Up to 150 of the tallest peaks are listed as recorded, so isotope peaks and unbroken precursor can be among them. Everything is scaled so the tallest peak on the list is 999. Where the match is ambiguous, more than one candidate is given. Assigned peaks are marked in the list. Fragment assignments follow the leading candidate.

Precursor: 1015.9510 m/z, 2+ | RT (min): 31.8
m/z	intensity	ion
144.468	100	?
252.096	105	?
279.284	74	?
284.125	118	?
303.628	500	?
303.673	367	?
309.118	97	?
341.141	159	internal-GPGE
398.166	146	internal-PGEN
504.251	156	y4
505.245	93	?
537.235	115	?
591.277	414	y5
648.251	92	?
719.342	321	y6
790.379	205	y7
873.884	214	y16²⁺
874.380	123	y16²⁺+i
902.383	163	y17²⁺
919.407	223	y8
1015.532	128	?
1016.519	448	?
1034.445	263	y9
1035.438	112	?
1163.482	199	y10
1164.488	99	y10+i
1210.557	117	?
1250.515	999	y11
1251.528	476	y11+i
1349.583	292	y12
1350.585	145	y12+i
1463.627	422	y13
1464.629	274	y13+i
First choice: LNGPGENVSEDEAQSSNQR
Estimated confidence: confident, 99%
Precursor mass error: -3.1 ppm
Cleavages seen: 12 of 18
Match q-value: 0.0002
Species: Homo sapiens
Observed mass: 2029.887 Da
Order not fixed by the main ion series: L1-N2, P4-E6, S16-R19

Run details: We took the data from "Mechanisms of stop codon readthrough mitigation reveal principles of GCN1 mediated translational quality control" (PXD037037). The study covers Caenorhabditis elegans and Homo sapiens. Enzyme: trypsin. Spectra were recorded on Q Exactive HF using HCD fragmentation.